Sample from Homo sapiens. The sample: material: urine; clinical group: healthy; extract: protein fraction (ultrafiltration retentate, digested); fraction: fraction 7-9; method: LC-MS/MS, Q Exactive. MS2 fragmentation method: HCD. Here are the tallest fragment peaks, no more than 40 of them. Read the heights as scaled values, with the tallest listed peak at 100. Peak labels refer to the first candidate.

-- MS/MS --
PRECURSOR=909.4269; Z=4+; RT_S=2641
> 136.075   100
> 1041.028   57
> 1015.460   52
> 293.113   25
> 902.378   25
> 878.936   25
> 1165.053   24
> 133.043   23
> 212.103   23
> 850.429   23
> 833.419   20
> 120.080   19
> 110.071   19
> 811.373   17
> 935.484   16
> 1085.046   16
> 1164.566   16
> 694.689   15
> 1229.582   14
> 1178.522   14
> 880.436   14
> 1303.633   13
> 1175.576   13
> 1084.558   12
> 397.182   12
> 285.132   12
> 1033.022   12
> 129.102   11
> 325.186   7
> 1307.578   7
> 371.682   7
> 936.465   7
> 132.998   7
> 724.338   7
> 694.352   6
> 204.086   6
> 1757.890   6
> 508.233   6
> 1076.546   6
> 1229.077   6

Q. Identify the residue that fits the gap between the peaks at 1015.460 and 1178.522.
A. The gap amounts to 163.062; the matching residue is tyrosine (Y) at residue mass 163.063.

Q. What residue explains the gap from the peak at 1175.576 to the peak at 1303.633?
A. Peak-to-peak difference 128.057; matches glutamine (Q), residue mass 128.059.

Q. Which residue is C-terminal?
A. E (glutamate).

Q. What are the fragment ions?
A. 833.419 [y6]; 1175.576 [y9]; 1303.633 [y10]; 850.429 [y13^2+]; 878.936 [y14^2+]; 935.484 [y15^2+]; 1041.028 [y17^2+]; 694.352 [y17^3+]; 1164.566 [y19^2+]; 1229.077 [y20^2+]; 285.132 [b2]; 371.682 [b6^2+]; 902.378 [b7]; 1015.460 [b8]; 508.233 [b8^2+]; 1178.522 [b9]; 1307.578 [b10]; 724.338 [b6-18]; 212.103 [int(PN)]; 293.113 [int(YE)]; 325.186 [int(PNL)]; 110.071 [immonium H]; 120.080 [immonium F]; 133.043 [immonium C(cam)]; 136.075 [immonium Y]; 694.689 [y17^3+ iso1]; 1229.582 [y20^2+ iso1]

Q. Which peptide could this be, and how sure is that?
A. HFIQDTC(+57.02)LYEC(+57.02)SPNLGPWIQQVDQSWRKE
Certainty: 0.99

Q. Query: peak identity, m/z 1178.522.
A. At m/z 1178.522 the ion is b9, which denotes the first 9 residues (HFIQDTCLY), charge 1+.